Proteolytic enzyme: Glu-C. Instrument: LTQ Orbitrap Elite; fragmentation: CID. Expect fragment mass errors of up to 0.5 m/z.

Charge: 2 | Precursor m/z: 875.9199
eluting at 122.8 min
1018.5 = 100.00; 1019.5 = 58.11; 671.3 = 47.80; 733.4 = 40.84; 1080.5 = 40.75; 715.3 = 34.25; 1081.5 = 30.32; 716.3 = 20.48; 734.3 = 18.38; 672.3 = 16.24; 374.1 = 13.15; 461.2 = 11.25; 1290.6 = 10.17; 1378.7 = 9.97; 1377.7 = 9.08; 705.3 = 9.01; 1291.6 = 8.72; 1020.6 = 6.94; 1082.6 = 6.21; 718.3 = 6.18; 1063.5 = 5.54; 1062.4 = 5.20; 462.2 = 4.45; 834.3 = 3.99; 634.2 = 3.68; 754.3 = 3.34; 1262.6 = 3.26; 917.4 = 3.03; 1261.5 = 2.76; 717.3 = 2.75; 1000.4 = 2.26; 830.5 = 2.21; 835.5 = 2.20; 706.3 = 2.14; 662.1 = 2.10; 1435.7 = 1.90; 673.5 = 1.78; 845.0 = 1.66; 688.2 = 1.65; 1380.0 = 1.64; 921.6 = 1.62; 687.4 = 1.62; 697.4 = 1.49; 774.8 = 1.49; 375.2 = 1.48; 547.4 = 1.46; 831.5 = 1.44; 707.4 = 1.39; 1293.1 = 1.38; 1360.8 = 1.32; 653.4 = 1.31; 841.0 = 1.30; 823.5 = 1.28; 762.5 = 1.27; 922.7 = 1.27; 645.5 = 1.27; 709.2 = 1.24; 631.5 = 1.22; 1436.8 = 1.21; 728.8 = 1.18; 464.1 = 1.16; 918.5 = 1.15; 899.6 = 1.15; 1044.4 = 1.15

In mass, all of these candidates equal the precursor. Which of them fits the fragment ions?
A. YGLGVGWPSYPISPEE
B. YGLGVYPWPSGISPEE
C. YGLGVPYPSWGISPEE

Candidate A. Count of matched b and y ions: 15 for A, 9 for B and 7 for C.

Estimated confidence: very high
Peak labels: [(374.1, "y3"), (375.2, "y3 M+1"), (461.2, "y4"), (671.3, "y6"), (672.3, "y6 M+1"), (705.3, "a7"), (715.3, "b7-H2O"), (716.3, "b7-H2O M+1"), (733.4, "b7"), (734.3, "b7 M+1"), (830.5, "b8"), (831.5, "b8 M+1"), (834.3, "y7"), (835.5, "y7 M+1"), (917.4, "b9"), (918.5, "b9 M+1"), (1000.4, "y9-H2O"), (1018.5, "y9"), (1019.5, "y9 M+1"), (1062.4, "b10-H2O"), (1063.5, "b10-NH3"), (1080.5, "b10"), (1081.5, "b10 M+1"), (1261.5, "y11"), (1262.6, "a12"), (1290.6, "b12"), (1291.6, "b12 M+1"), (1377.7, "b13")]